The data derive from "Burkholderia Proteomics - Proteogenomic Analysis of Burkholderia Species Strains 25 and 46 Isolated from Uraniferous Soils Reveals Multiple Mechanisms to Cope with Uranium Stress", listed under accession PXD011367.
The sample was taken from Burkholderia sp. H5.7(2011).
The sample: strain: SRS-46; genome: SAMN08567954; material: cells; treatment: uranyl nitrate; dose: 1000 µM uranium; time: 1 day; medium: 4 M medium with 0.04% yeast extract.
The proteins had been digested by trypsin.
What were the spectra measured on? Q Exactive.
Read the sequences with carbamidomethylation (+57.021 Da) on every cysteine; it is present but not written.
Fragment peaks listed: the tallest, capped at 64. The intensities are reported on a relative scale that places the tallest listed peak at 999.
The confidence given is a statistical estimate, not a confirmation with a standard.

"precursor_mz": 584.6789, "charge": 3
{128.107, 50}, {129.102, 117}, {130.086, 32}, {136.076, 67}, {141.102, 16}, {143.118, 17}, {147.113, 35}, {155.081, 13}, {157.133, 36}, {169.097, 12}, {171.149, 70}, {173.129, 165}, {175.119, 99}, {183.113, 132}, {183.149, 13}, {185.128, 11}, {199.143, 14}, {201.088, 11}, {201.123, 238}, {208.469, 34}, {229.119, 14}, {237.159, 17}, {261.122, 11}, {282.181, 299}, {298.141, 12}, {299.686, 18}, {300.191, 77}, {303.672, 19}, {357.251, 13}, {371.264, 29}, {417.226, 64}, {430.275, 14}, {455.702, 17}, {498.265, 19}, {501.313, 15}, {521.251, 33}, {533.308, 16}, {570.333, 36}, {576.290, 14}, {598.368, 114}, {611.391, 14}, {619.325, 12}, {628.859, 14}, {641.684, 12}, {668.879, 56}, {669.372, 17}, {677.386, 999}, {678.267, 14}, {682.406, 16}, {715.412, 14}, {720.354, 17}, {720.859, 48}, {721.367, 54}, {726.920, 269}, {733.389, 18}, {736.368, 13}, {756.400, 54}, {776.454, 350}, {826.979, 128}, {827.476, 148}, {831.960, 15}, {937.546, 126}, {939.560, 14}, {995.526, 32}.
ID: VTVVPYRPLEPAALAR (confidence 0.99)
Cleavages seen: 10 of 15
Precursor neutral mass: 1751.015 Da
Stretches of unproven order: Y6-R7, P8-E10, A13-A15
Matched peaks:
{128.107, 50} [?], {129.102, 117} [?], {130.086, 32} [?], {136.076, 67} [imm Y], {141.102, 16} [internal PA-28], {143.118, 17} [?], {147.113, 35} [?], {155.081, 13} [?], {157.133, 36} [internal AL-28], {169.097, 12} [internal PA], {171.149, 70} [internal VV-28], {173.129, 165} [a2], {175.119, 99} [y1], {183.113, 132} [b2-18], {183.149, 13} [?], {185.128, 11} [internal AL], {199.143, 14} [internal VV], {201.088, 11} [?], {201.123, 238} [b2], {208.469, 34} [?], {229.119, 14} [?], {237.159, 17} [?], {261.122, 11} [internal PY], {282.181, 299} [b3-18], {298.141, 12} [internal EPA], {299.686, 18} [y6(2+)], {300.191, 77} [b3], {303.672, 19} [?], {357.251, 13} [?], {371.264, 29} [?], {417.226, 64} [internal PYR], {430.275, 14} [y4], {455.702, 17} [?], {498.265, 19} [?], {501.313, 15} [y5], {521.251, 33} [?], {533.308, 16} [?], {570.333, 36} [?], {576.290, 14} [?], {598.368, 114} [y6], {611.391, 14} [?], {619.325, 12} [?], {628.859, 14} [y11(2+)], {641.684, 12} [?], {668.879, 56} [y12-17(2+)], {669.372, 17} [?], {677.386, 999} [y12(2+)], {678.267, 14} [?], {682.406, 16} [?], {715.412, 14} [?], {720.354, 17} [?], {720.859, 48} [?], {721.367, 54} [?], {726.920, 269} [y13(2+)], {733.389, 18} [?], {736.368, 13} [?], {756.400, 54} [internal PYRPLE], {776.454, 350} [y14(2+)], {826.979, 128} [y15(2+)], {827.476, 148} [y15(2+) isotope], {831.960, 15} [?], {937.546, 126} [y9], {939.560, 14} [?], {995.526, 32} [?].